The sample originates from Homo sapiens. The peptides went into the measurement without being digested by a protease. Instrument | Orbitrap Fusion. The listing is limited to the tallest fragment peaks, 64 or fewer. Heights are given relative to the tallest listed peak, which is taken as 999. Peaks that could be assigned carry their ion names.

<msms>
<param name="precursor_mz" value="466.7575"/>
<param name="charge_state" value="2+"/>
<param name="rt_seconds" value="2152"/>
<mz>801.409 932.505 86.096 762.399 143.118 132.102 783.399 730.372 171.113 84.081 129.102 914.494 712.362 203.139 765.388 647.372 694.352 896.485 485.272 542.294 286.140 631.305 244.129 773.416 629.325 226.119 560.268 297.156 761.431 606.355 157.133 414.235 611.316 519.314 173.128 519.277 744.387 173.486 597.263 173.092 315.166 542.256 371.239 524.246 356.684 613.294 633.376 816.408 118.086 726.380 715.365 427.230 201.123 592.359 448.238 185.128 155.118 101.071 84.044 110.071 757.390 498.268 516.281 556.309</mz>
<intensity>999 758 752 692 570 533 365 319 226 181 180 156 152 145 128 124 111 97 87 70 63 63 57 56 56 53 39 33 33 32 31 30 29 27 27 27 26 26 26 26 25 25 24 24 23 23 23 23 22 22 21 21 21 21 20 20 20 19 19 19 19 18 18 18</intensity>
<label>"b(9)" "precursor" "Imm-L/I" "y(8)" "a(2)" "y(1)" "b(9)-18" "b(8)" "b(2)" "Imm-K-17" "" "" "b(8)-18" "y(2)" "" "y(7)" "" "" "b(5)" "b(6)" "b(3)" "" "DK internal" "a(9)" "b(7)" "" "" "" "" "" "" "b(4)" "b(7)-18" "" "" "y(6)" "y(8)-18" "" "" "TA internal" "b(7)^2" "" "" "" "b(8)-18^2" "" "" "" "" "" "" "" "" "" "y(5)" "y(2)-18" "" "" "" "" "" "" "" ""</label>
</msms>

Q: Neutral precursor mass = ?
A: A neutral mass of 931.500 Da follows from (m/z − 1.00728) × 2.

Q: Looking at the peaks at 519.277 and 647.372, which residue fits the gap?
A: The two peaks differ by 128.095; this matches lysine (K), residue mass 128.095.

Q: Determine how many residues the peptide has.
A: It contains 10 residues.

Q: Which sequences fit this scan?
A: GLDKAGSTAL - very strong

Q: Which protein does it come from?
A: Osteoclast-stimulating factor 1 (OSTF1, Q92882), residues 101 to 110.

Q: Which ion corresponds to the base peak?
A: The ion observed at m/z 801.409 is b(9). It represents the first 9 residues (GLDKAGSTA), charge 1+.

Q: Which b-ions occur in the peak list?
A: b2, b3, b4, b5, b6, b7, b8 and b9.